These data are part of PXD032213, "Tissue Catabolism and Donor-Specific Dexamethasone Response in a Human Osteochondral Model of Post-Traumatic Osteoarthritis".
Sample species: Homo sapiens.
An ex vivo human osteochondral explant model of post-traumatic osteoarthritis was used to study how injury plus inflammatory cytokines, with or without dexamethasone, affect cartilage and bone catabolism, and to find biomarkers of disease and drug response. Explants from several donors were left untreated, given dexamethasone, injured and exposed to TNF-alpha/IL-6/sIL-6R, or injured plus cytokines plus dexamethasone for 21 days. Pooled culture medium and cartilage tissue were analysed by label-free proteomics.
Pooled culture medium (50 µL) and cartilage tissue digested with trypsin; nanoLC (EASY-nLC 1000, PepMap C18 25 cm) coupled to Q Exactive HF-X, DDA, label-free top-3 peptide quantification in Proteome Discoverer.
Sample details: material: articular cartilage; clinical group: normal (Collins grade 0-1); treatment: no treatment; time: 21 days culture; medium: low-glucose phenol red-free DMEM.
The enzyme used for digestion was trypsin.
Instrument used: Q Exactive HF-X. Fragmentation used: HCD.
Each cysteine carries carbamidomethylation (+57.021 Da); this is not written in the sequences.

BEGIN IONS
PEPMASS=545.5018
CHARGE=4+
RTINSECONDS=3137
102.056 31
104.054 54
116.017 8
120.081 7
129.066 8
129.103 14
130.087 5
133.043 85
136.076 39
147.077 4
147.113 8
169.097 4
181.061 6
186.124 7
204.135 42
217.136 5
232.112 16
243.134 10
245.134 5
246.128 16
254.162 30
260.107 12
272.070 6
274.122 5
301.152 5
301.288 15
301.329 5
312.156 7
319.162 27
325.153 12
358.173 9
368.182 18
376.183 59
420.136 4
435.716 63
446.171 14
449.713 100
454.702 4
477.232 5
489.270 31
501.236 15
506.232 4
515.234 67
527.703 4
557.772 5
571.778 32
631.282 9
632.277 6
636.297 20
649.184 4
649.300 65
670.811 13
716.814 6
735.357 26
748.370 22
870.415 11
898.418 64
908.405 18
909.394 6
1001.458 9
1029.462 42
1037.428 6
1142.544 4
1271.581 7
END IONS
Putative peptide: RPHETGGYMLECVCLGN(+0.98)GK (near certain, 99%)
PTMs: deamidation on N17; Monoisotopic mass: 2177.9656 Da; Precursor mass error: +5.7 ppm; Share of listed intensity explained: 83%; Protein's organism: Homo sapiens; Stretches of unproven order: R1-P2, H3-G7
Ions assigned:
449.713: b8^2+
133.043: imm. C(cam)
515.234: b9^2+
649.300: y6
898.418: b8
376.183: y4
104.054: imm. M
1029.462: b9
204.135: y2
136.076: imm. Y
571.778: b10^2+
102.056: imm. E
489.270: y5
254.162: b2
319.162: y3
735.357: b7
748.370: y7
636.297: b11^2+
368.182: b7^2+
908.405: y8
232.112: int(CV-CO)
246.128: int(CL-CO)
129.103: y1-H2O
446.171: int(CLGN(+0.98))
260.107: int(CV)
325.153: y6^2+
243.134: int(LE)
1001.458: a9
358.173: y4-H2O
147.113: y1
1271.581: b11
186.124: y2-H2O
632.277: y6-NH3
274.122: int(CL)
130.087: y1-NH3
301.152: y3-H2O
217.136: int(ML-CO)
245.134: int(ML)
420.136: int(CVC)
506.232: b9-H2O^2+
454.702: y8^2+
1142.544: b10